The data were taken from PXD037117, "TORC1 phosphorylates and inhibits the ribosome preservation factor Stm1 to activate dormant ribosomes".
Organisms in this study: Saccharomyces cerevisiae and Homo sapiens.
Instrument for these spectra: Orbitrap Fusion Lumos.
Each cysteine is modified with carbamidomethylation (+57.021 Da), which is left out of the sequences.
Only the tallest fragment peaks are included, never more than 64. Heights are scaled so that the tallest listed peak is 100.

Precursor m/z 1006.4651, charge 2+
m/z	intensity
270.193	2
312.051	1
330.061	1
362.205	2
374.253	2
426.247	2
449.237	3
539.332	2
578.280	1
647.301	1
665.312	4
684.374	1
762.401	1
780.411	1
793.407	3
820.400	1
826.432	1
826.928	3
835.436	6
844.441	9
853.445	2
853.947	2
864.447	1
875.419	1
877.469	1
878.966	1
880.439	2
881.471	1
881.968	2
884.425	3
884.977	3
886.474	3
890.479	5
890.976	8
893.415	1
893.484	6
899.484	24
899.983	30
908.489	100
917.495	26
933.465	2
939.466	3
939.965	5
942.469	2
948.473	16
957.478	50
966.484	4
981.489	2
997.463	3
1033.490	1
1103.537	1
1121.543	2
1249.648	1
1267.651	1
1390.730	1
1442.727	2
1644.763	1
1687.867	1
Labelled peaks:
| m/z | ion |
|---|---|
| 362.205 | y3 +SQK |
| 449.237 | y4 +S |
| 578.280 | y5 +E |
| 665.312 | y6 +S |
| 880.439 | y8 +SK |
| 981.489 | y9 +T |
| 270.193 | b2 +RL |
| 793.407 | b6 |
| 864.447 | b7 +A |
| 647.301 | y6-H2O |
| 1390.730 | y13-H3PO4 |
| 1644.763 | y15-H3PO4 |
| 426.247 | b4-H3PO4 |
| 539.332 | b5-H3PO4 |
| 933.465 | b8-H3PO4 |
| 1121.543 | b10-H3PO4 |
| 1249.648 | b11-H3PO4 |
| 820.400 | b15-H3PO4++ |
| 884.425 | b16-H3PO4++ |
| 957.478 | parent-H3PO4++ |
| 997.463 | parent-H2O++ |
Best match: RLSS[+79.9663]LRAS[+79.9663]TSKSESSQK (uncertain) / RLS[+79.9663]SLRAS[+79.9663]TSKSESSQK (uncertain)
The fragments leave the site open.
Measured neutral mass: 2010.916 Da